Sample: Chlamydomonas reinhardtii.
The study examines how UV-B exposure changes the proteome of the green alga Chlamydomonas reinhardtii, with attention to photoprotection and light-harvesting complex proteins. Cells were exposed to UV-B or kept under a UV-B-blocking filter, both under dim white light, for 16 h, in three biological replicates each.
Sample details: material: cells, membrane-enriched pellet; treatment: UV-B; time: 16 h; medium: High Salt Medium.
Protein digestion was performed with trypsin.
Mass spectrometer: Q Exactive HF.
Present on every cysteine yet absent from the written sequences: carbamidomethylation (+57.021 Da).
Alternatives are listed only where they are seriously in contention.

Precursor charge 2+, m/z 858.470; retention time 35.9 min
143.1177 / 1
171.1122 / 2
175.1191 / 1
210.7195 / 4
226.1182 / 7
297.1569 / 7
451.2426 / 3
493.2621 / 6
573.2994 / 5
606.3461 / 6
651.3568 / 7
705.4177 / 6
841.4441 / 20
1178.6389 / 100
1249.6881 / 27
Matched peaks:
143.1177 → a2
171.1122 → b2
226.1182 → internal-PQ
297.1569 → internal-APQ
493.2621 → y5
573.2994 → internal-PYNVV
606.3461 → y6
705.4177 → y7
1178.6389 → y11
1249.6881 → y12
Sequence: AVAPQAPYNVVITGSTK (90%)
Elemental formula: C77H126N20O24
Calculated mass: 1714.9254 Da
Intensity explained: 82%
Backbone bonds with an ion: 6 of 16
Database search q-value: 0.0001
Taxon: Chlamydomonas reinhardtii